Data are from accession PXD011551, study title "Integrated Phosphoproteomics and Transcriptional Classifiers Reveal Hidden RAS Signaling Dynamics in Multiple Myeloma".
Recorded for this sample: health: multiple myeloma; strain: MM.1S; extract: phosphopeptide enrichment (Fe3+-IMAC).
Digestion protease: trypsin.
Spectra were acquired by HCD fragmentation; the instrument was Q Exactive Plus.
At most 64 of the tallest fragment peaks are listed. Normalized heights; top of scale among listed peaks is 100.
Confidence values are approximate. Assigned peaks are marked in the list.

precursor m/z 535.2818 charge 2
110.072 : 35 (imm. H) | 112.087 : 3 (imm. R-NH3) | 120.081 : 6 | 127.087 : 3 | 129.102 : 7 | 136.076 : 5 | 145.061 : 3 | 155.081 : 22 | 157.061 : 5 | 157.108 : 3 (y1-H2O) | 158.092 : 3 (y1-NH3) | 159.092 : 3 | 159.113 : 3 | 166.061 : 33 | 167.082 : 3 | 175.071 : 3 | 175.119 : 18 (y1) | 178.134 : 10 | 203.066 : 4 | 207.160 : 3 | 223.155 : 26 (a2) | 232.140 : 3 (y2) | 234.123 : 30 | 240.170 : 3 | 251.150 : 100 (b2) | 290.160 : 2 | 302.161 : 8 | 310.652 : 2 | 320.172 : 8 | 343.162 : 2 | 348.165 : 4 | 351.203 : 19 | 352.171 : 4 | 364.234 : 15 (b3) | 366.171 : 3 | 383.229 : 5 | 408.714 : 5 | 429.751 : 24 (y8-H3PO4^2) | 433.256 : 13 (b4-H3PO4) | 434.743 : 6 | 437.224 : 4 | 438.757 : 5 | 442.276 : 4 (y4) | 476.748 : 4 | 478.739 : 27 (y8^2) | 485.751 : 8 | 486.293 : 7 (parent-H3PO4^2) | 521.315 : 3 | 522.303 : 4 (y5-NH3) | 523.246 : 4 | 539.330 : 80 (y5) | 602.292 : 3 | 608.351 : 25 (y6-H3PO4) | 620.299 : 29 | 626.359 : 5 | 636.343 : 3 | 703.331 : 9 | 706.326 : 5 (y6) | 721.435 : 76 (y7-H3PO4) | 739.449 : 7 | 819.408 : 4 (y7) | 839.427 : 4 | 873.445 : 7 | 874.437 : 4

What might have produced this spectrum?
LHLS[Phospho]PPLGR (confidence 0.99)

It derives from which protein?
Microtubule-associated serine/threonine-protein kinase 2 (MAST2, Q6P0Q8), residues 1378 to 1386.

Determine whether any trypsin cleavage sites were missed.
No missed cleavages.

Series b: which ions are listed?
b2 and b3.

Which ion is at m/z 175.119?
m/z 175.119: y1, the last residue (R), charge 1+.